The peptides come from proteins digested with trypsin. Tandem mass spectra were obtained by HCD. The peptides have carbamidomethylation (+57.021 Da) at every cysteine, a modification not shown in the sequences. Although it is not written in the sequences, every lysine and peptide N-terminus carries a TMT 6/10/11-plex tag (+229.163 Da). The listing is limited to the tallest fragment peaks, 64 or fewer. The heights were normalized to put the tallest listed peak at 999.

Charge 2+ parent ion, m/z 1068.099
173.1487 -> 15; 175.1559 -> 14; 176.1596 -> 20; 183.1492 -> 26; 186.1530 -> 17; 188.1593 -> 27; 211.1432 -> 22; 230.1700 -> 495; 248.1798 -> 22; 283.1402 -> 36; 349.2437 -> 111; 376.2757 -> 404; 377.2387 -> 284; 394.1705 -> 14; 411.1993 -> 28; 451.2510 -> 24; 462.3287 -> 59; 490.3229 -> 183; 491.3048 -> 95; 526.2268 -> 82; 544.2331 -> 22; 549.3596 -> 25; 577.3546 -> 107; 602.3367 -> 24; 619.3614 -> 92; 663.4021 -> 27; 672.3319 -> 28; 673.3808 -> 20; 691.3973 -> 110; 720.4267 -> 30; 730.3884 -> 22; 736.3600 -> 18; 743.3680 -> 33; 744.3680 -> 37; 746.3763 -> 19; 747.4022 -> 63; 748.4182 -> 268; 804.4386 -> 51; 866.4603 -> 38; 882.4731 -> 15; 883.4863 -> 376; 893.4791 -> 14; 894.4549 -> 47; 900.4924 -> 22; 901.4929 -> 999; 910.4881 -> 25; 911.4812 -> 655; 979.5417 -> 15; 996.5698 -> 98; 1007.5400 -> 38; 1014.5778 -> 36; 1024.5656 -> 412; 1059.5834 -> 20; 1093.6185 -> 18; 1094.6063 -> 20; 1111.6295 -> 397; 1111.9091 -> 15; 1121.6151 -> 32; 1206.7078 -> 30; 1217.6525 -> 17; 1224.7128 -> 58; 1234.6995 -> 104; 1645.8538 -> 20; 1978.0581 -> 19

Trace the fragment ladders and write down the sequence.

Precursor m/z = 1068.099, charge = 2+, neutral mass = 2134.183 Da.

Start at 19.018 (water plus a proton) and follow the y series from the C-terminus:
y1 376.2757: +357.2579 = K(+229.16)
y2 491.3048: +115.0291 = D
y3 619.3614: +128.0566 = Q
y5 804.4386: +185.0772 = a gap (could be A + N, or G + Q, in either order)
y6 901.4929: +97.0543 = P
y7 1014.5778: +113.0849 = L/I
y8 1111.6295: +97.0517 = P
y9 1224.7128: +113.0833 = L/I
Taking the last y ion from MH+ leaves 910.48 = an open gap

b series, N-terminal end first, starting from the mass of a proton (1.007):
b1 377.2387: +376.2314 = F with the terminal +229.16
b2 490.3229: +113.0842 = L/I
b3 577.3546: +87.0317 = S
b4 691.3973: +114.0427 = N
b5 748.4182: +57.0209 = G
b6 911.4812: +163.0630 = Y
b7 1024.5656: +113.0844 = L/I
b8 1121.6151: +97.0495 = P
b9 1234.6995: +113.0844 = L/I

Sequence with mass gaps: FLSNGYLPLP[gap 185.0772]QDK. Each L may be isoleucine.

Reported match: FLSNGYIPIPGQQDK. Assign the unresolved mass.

185.0772 = GQ (calculated 185.080)
Total: 2134.183 Da calculated, 2134.183 Da from the precursor.

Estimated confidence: high
Interpreted peaks: 183.1492 IP-CO internal; 211.1432 IP internal; 230.1700 whole tag; 283.1402 PGQ internal; 349.2437 a1; 376.2757 y1; 377.2387 b1; 411.1993 PGQQ internal; 462.3287 a2; 490.3229 b2; 491.3048 y2; 526.2268 PGQQD internal; 549.3596 a3; 577.3546 b3; 602.3367 y3-NH3; 619.3614 y3; 663.4021 a4; 673.3808 b4-H2O; 691.3973 b4; 720.4267 a5; 730.3884 y4-NH3; 748.4182 b5; 804.4386 y5; 883.4863 y6-H2O; 893.4791 b6-H2O; 894.4549 b6-NH3; 901.4929 y6; 911.4812 b6; 996.5698 y7-H2O; 1007.5400 b7-NH3; 1014.5778 y7; 1024.5656 b7; 1059.5834 p-NH3²⁺; 1093.6185 y8-H2O; 1094.6063 y8-NH3; 1111.6295 y8; 1121.6151 b8; 1206.7078 y9-H2O; 1224.7128 y9; 1234.6995 b9